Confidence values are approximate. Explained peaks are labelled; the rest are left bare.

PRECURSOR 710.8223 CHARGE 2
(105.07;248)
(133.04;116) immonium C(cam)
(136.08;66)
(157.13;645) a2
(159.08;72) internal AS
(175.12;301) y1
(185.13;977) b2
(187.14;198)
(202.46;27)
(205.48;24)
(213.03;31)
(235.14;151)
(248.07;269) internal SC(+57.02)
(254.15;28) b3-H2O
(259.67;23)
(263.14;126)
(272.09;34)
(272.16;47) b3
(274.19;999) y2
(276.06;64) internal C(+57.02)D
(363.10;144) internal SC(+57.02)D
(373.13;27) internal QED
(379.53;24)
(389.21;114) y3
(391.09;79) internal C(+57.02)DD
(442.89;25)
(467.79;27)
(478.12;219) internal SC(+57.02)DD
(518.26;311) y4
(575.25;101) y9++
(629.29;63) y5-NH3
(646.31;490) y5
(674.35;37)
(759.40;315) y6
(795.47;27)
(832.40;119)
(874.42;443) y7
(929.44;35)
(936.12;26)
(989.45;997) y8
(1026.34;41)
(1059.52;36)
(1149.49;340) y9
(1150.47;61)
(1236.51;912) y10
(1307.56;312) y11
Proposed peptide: IASC(+57.02)DDIQEDVR, probability 99%
Calculated monoisotopic mass: 1419.6300 Da | Matched intensity: 86% | Cleavages seen: 11 of 11 | Species: Nitrososphaera viennensis | Precursor neutral mass: 1419.630 Da | Stretches of unproven order: none

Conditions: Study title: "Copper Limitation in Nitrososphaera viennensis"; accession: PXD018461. Sample species: Nitrososphaera viennensis EN76. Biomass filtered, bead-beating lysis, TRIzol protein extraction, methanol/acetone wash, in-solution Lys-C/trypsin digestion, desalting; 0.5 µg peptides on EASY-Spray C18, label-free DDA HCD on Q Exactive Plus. Experimental condition: strain: EN76; material: cells; treatment: copper limitation (TETA chelator); time: 13 days; extract: TRIzol protein extract. Proteolysis: trypsin. Spectrometer: Q Exactive Plus. Processing: isotope clusters collapsed and converted to charge 1; other peaks left as measured.